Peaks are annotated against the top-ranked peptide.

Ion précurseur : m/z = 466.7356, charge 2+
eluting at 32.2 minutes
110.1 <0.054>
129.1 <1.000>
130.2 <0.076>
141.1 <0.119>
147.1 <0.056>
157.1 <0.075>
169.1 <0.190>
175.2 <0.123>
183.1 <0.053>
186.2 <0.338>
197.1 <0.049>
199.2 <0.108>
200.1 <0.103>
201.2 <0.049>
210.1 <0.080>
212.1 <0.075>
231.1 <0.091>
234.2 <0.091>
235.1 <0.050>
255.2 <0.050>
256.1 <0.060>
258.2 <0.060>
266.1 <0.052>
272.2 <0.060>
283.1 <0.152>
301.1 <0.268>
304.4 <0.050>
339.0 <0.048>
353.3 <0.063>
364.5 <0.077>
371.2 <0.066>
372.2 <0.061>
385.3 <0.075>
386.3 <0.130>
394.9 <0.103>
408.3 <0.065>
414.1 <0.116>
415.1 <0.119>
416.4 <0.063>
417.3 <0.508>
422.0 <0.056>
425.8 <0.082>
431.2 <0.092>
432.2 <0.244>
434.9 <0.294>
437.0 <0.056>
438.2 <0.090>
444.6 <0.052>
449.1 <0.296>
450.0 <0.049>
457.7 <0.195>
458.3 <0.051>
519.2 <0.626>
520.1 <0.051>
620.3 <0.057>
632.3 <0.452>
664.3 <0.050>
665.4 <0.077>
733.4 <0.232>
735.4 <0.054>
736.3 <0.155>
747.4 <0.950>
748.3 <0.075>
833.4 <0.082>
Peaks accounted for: 175.2 y1; 432.2 y3; 519.2 y4; 632.3 y5; 747.4 y6; 438.2 y7++; 186.2 b2; 301.1 b3; 157.1 y1-H2O; 415.1 y3-NH3; 169.1 b2-NH3; 283.1 b3-H2O; 414.1 y3-H2O or b4; 457.7 precursor-H2O++; 520.1 y4 13C; 748.3 y6 13C
Suggested sequence: GKDISPC(cam)R, probability 99%
Monoisotopic mass: 931.4546 Da
Matched intensity: 43%
Neutral mass: 931.457 Da
Order taken from the database: P6-C7

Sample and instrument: The sample originates from Salmonella phage SPN3US. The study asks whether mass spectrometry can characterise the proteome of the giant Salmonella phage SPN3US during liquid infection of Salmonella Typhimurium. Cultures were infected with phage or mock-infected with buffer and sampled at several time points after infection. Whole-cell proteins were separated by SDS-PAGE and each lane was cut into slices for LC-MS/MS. Sample details: material: cells; medium: M9CA medium with glucose. The peptides come from proteins digested with trypsin. Instrument | Orbitrap Fusion Lumos. Fragments were measured at unit resolution, so match them within 0.5 m/z.